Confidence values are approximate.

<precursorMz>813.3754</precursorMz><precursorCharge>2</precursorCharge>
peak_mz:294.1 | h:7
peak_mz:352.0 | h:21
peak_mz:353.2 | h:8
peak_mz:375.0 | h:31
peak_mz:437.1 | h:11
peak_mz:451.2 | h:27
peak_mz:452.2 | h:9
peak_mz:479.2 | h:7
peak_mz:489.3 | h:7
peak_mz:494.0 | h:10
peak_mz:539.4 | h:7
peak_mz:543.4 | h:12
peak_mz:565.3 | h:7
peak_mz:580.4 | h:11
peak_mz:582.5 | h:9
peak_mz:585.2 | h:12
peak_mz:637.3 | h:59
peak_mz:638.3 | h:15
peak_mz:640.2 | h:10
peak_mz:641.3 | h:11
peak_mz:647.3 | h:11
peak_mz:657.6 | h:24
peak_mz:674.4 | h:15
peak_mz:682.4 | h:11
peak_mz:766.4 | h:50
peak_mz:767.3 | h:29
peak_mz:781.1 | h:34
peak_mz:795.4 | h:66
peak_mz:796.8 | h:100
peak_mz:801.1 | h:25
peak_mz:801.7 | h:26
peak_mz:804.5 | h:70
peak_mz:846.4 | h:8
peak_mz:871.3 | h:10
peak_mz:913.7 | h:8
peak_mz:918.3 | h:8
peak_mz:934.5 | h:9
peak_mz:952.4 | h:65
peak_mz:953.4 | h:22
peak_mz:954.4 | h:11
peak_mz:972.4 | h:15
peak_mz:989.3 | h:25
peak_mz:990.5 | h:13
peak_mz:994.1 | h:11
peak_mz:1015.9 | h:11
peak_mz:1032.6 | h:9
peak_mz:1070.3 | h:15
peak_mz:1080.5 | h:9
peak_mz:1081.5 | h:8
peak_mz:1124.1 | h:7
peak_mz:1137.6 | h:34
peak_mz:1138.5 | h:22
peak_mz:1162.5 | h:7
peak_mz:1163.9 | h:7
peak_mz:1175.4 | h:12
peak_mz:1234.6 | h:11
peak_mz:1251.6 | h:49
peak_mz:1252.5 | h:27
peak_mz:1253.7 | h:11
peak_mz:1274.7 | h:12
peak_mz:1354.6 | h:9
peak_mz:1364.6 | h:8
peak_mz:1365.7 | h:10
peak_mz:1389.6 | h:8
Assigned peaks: 352.0 = y3+; 451.2 = y4+; 580.4 = y5+; 637.3 = y6+; 766.4 = y7+; 952.4 = y8+; 1080.5 = y9+; 1137.6 = y10+; 1251.6 = y11+; 1364.6 = y12+; 375.0 = b3+; 489.3 = b4+; 674.4 = b6+; 989.3 = b8+; 1175.4 = b10+; 972.4 = b8-NH3+; 804.5 = prec-H2O++; 452.2 = y4+ 13C; 638.3 = y6+ 13C; 767.3 = y7+ 13C; 953.4 = y8+ 13C; 1138.5 = y10+ 13C; 1252.5 = y11+ 13C
Potential peptides:
- M[Oxidation]NINGQWEGEVNGR[Label:13C(6)] - 0.99
Molecular formula: C60[13C]6H102N22O24S | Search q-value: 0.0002 | Protein: Crk-like protein (CRKL, P46109) | Position in protein: 269-282 | Organism: Homo sapiens | Precursor neutral mass: 1624.736 Da

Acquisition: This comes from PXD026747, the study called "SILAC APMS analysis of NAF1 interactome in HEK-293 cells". The specimen is from Homo sapiens. Sample conditions: strain: Flp-In T-REx 293; material: cells; time: 3 h induction. For digestion, trypsin was used. Data were collected on LTQ Orbitrap Elite. Fragment masses are of low resolution, good to about 0.5 m/z.